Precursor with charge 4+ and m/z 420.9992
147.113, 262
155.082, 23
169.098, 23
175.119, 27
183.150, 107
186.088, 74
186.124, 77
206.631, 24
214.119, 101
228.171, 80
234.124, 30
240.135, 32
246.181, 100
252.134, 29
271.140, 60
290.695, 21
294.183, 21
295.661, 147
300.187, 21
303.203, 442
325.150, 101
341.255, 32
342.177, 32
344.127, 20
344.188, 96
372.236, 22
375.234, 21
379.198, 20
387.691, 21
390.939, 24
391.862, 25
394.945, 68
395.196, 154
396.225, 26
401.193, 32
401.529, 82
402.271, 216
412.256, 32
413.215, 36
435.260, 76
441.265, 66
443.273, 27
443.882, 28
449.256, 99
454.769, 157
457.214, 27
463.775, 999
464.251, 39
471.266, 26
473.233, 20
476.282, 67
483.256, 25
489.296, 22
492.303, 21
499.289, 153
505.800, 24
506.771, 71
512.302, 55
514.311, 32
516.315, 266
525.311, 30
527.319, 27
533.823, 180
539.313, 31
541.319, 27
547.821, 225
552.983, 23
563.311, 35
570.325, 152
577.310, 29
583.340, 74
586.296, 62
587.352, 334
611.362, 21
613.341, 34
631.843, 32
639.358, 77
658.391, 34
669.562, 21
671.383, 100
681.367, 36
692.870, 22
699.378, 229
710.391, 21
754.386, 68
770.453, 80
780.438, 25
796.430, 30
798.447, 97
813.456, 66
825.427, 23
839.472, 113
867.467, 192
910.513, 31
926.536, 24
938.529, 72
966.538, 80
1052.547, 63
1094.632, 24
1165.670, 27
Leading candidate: KVLDAVRGSPAANVGVK (0.99)
Chemical formula: C73H129N23O22; Theoretical neutral mass: 1679.9683 Da; Error: -0.3 ppm; Cleavages seen: 11 of 16; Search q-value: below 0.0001; Protein match: Transthyretin (TTR, O46375); Position in protein: 35-51; Protein's organism: Bos taurus; Precursor neutral mass: 1679.968 Da
Ion assignments:
ion	m/z
y1	147.113
int PA	169.098
int AN	186.088
int NV-CO	186.124
int NV	214.119
b2	228.171
int PAA	240.135
y2	246.181
int NVG	271.140
y6(2+)	294.183
y3	303.203
b3	341.255
int ANVG	342.177
y4	402.271
b9-H2O(2+)	454.769
b9(2+)	463.775
y5-NH3	499.289
b10(2+)	512.302
y5	516.315
b5	527.319
b11(2+)	547.821
y6-NH3	570.325
b12(2+)	583.340
y6	587.352
b13-NH3(2+)	631.843
y7	658.391
b9	926.536
b11	1094.632
b12	1165.670

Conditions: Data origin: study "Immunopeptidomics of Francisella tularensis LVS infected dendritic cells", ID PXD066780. MHC-II (I-Ab) complexes were immunoprecipitated with Y-3P antibody, acid-eluted and cleaned by SCX and C18 solid-phase extraction. Bacterial pellets were lysed in SDC and digested with Lys-C/trypsin. Nano-LC C18 reversed phase with positive-mode HCD DDA on a Q Exactive. Enzyme: none (no digestion step). What were the spectra measured on? Q Exactive.